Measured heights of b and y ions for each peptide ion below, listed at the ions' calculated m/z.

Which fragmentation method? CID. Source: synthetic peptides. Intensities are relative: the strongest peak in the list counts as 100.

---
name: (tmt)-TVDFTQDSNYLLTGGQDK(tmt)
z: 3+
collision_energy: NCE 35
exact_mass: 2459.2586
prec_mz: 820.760
MZ: [331.218,376.276,417.730,430.286,474.272,491.303,530.814,545.313,612.345,619.361,669.367,676.383,692.382,712.883,733.404,770.396,793.429,834.452,884.949,921.488,947.536,958.484,1015.997,1036.515,1060.620,1123.547,1237.590,1400.653,1513.737,1626.821]
rel: [4.3,100.0,2.9,7.2,10.1,36.2,10.1,8.7,5.8,24.6,4.3,47.8,21.7,5.8,87.0,8.7,24.6,59.4,10.1,30.4,27.5,4.3,1.4,8.7,8.7,5.8,8.7,13.0,7.2,5.8]
ion: ["b(1)","y(1)","y(6)++","b(2)","y(7)++","y(2)","y(8)++","b(3)","y(9)++","y(3)","y(10)++","y(4)","b(4)","y(11)++","y(5)","y(12)++","b(5)","y(6)","y(14)++","b(6)","y(7)","y(15)++","y(16)++","b(7)","y(8)","b(8)","b(9)","b(10)","b(11)","b(12)"]

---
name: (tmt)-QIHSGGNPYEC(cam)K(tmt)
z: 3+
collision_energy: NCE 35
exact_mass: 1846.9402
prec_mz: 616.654
MZ: [268.657,304.690,348.206,358.229,376.276,405.227,414.710,462.248,463.236,471.313,510.775,520.258,536.306,548.768,577.279,592.307,608.372,656.828,665.349,689.325,695.404,736.843,745.867,752.425,809.447,828.412,923.490,925.465,1039.508,1153.551]
rel: [1.0,5.0,5.0,4.0,21.0,10.0,4.0,100.0,85.0,12.0,40.0,10.0,57.0,4.0,4.0,44.0,32.0,58.0,62.0,6.0,5.0,15.0,3.0,6.0,7.0,17.0,41.0,42.0,2.0,1.0]
ion: ["y(2)++","b(3)++","b(4)++","b(1)","y(1)","b(6)++","y(4)++","b(7)++","y(5)++","b(2)","b(8)++","y(6)++","y(2)","y(7)++","y(8)++","b(9)++","b(3)","b(10)++","y(3)","y(10)++","b(4)","b(11)++","y(11)++","b(5)","b(6)","y(4)","b(7)","y(5)","y(6)","y(8)"]

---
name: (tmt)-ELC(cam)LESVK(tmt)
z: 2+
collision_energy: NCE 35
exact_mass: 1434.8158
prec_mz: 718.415
MZ: [359.213,376.276,472.297,475.344,562.376,632.328,691.419,745.412,804.503,874.454,961.486,964.534,1060.555,1077.618]
rel: [72.0,76.0,40.0,25.0,100.0,63.0,58.0,37.0,46.0,90.0,37.0,70.0,33.0,77.0]
ion: ["b(1)","y(1)","b(2)","y(2)","y(3)","b(3)","y(4)","b(4)","y(5)","b(5)","b(6)","y(6)","b(7)","y(7)"]

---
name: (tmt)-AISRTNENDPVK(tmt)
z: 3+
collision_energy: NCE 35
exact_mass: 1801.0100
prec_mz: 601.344
MZ: [301.207,376.276,414.291,436.761,475.344,501.323,558.304,572.397,573.304,615.817,713.878,751.412,801.467,930.509,1230.628]
rel: [1.0,7.0,2.0,1.0,2.0,5.0,4.0,54.0,14.0,100.0,2.0,2.0,2.0,1.0,1.0]
ion: ["b(1)","y(1)","b(2)","b(6)++","y(2)","b(3)","b(8)++","y(3)","y(8)++","b(9)++","b(11)++","y(11)++","y(5)","y(6)","b(9)"]

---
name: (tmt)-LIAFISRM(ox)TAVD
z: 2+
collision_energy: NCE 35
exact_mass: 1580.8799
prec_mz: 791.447
MZ: [343.254,456.338,515.834,527.375,639.876,674.444,675.394,724.928,1055.519,1126.556,1239.640]
rel: [30.0,30.0,20.0,20.0,20.0,40.0,100.0,100.0,10.0,20.0,20.0]
ion: ["b(1)","b(2)","b(7)++","b(3)","b(9)++","b(4)","b(10)++","b(11)++","y(9)","y(10)","y(11)"]

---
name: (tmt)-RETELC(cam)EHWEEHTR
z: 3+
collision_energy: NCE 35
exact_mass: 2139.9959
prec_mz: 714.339
MZ: [258.161,276.167,308.684,336.159,373.206,386.271,413.226,429.199,497.728,509.763,515.314,542.268,562.249,574.284,616.362,642.265,671.311,698.807,735.854,745.404,763.328,800.375,813.852,857.390,858.488,864.896,878.373,933.426,983.949,994.449,1018.519,1123.492,1147.562,1283.522,1284.620,1396.606]
rel: [3.2,5.4,2.1,1.1,10.8,5.4,28.0,7.5,17.2,20.4,7.5,36.5,4.3,64.5,9.7,72.0,69.9,31.2,24.7,17.2,3.2,58.1,5.4,100.0,44.1,59.1,6.5,22.6,16.1,37.6,2.1,9.7,29.0,3.2,5.4,2.1]
ion: ["b(2)++","y(2)","b(3)++","y(5)++","b(4)++","b(1)","y(3)","y(6)++","y(7)++","b(6)++","b(2)","y(4)","y(8)++","b(7)++","b(3)","y(9)++","y(5)","y(10)++","b(9)++","b(4)","y(11)++","b(10)++","y(12)++","y(6)","b(5)","b(11)++","y(13)++","b(12)++","b(13)++","y(7)","b(6)","y(8)","b(7)","y(9)","b(8)","y(10)"]

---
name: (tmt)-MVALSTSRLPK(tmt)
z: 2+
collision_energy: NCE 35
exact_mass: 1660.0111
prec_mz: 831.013
MZ: [361.211,376.276,460.279,473.328,531.316,538.310,586.413,594.852,601.377,643.379,644.400,650.911,731.432,742.514,919.512,930.593,1017.625,1075.613,1130.709,1188.697,1201.747,1285.750,1300.815]
rel: [48.8,36.6,58.5,100.0,70.8,29.3,43.9,12.2,12.2,9.8,68.3,12.2,26.8,14.6,7.3,29.3,70.8,39.0,48.8,56.1,95.1,7.3,68.3]
ion: ["b(1)","y(1)","b(2)","y(2)","b(3)","b(8)++","y(3)","b(9)++","y(9)++","b(10)++","b(4)","y(10)++","b(5)","y(4)","b(7)","y(6)","y(7)","b(8)","y(8)","b(9)","y(9)","b(10)","y(10)"]